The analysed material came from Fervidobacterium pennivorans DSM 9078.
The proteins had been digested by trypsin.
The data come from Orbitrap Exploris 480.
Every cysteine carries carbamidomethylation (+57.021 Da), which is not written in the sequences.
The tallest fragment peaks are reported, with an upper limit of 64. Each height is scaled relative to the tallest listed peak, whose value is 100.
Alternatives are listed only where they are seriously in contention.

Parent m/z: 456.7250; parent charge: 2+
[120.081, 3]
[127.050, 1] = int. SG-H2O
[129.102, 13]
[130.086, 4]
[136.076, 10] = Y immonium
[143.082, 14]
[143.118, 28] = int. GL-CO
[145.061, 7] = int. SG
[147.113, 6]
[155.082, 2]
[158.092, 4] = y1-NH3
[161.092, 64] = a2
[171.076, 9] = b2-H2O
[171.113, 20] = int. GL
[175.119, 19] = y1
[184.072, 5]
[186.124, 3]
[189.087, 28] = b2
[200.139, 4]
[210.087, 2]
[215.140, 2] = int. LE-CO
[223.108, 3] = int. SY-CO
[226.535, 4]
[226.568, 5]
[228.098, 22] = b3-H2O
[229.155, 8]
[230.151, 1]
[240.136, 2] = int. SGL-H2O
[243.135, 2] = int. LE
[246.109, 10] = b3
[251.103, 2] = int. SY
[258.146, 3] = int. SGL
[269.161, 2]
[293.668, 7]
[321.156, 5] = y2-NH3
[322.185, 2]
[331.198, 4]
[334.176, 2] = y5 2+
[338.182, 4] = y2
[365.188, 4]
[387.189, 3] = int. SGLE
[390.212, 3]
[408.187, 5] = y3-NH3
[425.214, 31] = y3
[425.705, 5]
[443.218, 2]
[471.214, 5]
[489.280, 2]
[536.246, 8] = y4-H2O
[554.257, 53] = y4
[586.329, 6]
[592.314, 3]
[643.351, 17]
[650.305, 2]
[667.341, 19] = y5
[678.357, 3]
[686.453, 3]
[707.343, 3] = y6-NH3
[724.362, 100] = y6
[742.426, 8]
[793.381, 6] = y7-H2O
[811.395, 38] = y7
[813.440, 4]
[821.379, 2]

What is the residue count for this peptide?
It has 8 residues.

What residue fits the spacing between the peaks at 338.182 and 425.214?
The spacing of 87.032 matches serine (S), whose residue mass is 87.032.

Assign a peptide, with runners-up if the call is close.
TSGLESYR
Probability correct: 99%

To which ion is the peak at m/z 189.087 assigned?
m/z 189.087 is identified as b2, representing the first 2 residues (TS), charge 1+.

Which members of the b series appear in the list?
b2 and b3.

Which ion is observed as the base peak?
That's y6 at m/z 724.362, in other words the last 6 residues (GLESYR), charge 1+.